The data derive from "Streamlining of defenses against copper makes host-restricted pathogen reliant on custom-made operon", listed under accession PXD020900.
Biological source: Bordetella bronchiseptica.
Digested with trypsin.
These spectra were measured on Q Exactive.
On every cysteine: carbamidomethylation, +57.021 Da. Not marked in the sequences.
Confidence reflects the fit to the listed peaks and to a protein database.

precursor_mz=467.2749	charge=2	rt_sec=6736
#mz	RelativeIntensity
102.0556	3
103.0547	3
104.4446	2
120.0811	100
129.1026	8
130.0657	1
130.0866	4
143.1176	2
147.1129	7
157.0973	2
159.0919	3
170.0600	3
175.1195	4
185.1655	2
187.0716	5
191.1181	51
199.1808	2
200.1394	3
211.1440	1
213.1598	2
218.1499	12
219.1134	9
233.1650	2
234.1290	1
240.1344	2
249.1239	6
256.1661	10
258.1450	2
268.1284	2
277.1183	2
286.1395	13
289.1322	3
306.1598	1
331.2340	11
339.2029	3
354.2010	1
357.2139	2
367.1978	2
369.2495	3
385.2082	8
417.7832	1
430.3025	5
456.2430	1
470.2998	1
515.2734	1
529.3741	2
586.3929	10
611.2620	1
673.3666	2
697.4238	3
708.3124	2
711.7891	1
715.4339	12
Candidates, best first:
1) AFEGVVIAK [high, 99%]
Elemental formula: C44H72N10O12 | Theoretical neutral mass: 932.5331 Da | Precursor error: +2.3 ppm | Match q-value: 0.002 | Measured neutral mass: 932.535 Da | Stretches of unproven order: A1-F2
Peak annotations: 102.06 is Imm-E; 120.08 is Imm-F; 129.10 is y1-H2O; 130.09 is y1-NH3; 147.11 is y1; 157.10 is int. GV; 185.17 is int. VI-CO; 187.07 is int. EG; 191.12 is a2; 200.14 is y2-H2O; 213.16 is int. VI; 218.15 is y2; 219.11 is b2; 249.12 is int. FE-CO; 256.17 is int. GVV; 268.13 is int. EGV-H2O; 277.12 is int. FE; 286.14 is int. EGV; 331.23 is y3; 369.25 is int. GVVI; 385.21 is int. EGVV; 430.30 is y4; 529.37 is y5; 586.39 is y6; 697.42 is y7-H2O; 715.43 is y7